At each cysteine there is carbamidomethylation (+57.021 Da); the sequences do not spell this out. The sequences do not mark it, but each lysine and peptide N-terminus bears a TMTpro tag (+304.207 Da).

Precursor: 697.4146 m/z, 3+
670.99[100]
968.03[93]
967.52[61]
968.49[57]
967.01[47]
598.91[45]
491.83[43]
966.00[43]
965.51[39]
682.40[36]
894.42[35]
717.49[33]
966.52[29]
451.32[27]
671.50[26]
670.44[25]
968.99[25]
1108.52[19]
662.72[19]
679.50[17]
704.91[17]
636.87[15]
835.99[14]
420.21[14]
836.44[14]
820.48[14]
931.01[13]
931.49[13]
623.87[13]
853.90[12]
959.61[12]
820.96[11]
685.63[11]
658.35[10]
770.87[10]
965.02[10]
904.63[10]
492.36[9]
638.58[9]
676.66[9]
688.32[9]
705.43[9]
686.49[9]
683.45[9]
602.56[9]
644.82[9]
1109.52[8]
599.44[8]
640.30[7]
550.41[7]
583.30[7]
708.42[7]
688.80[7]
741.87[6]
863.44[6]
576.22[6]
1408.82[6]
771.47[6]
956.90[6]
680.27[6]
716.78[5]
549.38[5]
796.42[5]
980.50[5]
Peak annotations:
451.32 y1+ +K
550.41 y2+ +V
491.83 y3++ +K
549.38 y4++ +D
598.91 y5++ +V
1408.82 y7+ +PD
704.91 y7++
835.99 y9++ +YV
420.21 b1+ +D
583.30 b2+ +Y
682.40 b3+ +V
894.42 b5+ +PD
1108.52 b7+ +VD
770.87 b8++ +K
820.48 b9++ +V
683.45 b3+ iso1
1109.52 b7+ iso1
Top hit: DYVPDVDKVK
Probability: 99%
Modified residues: only the fixed ones
Chemical formula: C77[13C]21H159N15[15N]6O27
Theoretical neutral mass: 2089.2241 Da
Precursor error: -1.0 ppm
Explained intensity: 26%
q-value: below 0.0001
Neutral mass: 2089.222 Da

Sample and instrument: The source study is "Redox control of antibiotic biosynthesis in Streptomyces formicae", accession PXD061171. Sample origin: Streptomyces formicae. Recorded for this sample: material: whole-cell biomass; medium: SFM agar; time: 5 days growth. Enzyme: trypsin. Measured on Orbitrap Eclipse (CID). Low-resolution MS/MS; allow 0.5 m/z on fragment masses.